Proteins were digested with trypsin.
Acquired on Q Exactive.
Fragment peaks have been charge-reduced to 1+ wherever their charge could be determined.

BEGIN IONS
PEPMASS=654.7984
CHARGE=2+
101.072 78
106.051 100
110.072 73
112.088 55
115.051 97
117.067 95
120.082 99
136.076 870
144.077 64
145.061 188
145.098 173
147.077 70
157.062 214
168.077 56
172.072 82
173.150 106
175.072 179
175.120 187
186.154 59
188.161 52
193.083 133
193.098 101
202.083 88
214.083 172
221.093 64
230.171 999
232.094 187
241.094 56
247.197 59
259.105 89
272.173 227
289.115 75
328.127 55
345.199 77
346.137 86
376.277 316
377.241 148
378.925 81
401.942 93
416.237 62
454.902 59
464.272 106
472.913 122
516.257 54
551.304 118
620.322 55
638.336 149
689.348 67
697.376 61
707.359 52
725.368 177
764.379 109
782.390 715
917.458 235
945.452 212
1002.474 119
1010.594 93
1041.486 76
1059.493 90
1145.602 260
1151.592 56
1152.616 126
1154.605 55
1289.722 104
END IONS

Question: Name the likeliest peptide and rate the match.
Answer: (tmt)-FSSSSGYGGGSS
Posterior probability: 99%
Other contenders: nothing close

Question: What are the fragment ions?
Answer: 106.05 y1+ +S | 193.08 y2+ +S | 377.24 b1+ +(tmt)-F | 464.27 b2+ +S | 551.30 b3+ +S | 638.34 b4+ +S | 725.37 b5+ +S | 782.39 b6+ +G | 945.45 b7+ +Y | 1002.47 b8+ +G | 1059.49 b9+ +G | 175.07 y2-H2O+ | 232.09 y3-H2O+ | 289.12 y4-H2O+ | 346.14 y5-H2O+ | 620.32 b4-H2O+ | 707.36 b5-H2O+ | 764.38 b6-H2O+ | 1041.49 b9-H2O+ | 697.38 a5+ | 917.46 a7+ | 115.05 internal-GG | 117.07 internal-SG-CO | 145.06 internal-SG | 172.07 internal-GGG | 193.10 internal-GY-CO | 202.08 internal-GGS | 221.09 internal-GY | 259.11 internal-GGGS | 120.08 imm. F | 136.08 imm. Y | 230.17 tag ion